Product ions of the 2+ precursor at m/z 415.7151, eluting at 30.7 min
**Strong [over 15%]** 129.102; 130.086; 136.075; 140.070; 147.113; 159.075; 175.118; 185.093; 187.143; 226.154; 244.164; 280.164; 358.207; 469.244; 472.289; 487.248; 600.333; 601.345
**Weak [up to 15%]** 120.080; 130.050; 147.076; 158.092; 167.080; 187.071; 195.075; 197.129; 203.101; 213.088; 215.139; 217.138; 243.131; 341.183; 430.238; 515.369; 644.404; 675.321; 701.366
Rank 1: ETLENPK (almost certain)
Formula: C35H59N9O14
Theoretical neutral mass: 829.4181 Da
Precursor error: -3.0 ppm
Intensity explained: 57%
Backbone bonds with an ion: 5 of 6
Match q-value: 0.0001
Protein: Cadherin-13 (Cdh13, F1M7X3)
Residues: 350-356
Order taken from the database: E1-T2
Fragment ions: 129.102 y1-H2O+, 130.086 y1-NH3+, 147.113 y1+, 187.143 internal TL-CO, 197.129 internal TL-H2O, 203.101 a2+, 213.088 b2-H2O+, 215.139 internal TL, 226.154 y2-H2O+, 243.131 internal LE, 244.164 y2+, 341.183 y3-NH3+, 358.207 y3+, 469.244 y4-H2O+, 487.248 y4+, 600.333 y5+

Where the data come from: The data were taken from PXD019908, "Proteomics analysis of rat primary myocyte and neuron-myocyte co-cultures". In terms of species, the sample is from Rattus norvegicus. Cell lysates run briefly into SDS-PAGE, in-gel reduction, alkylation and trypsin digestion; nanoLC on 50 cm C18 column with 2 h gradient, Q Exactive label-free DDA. Digested with trypsin. Instrument: Q Exactive.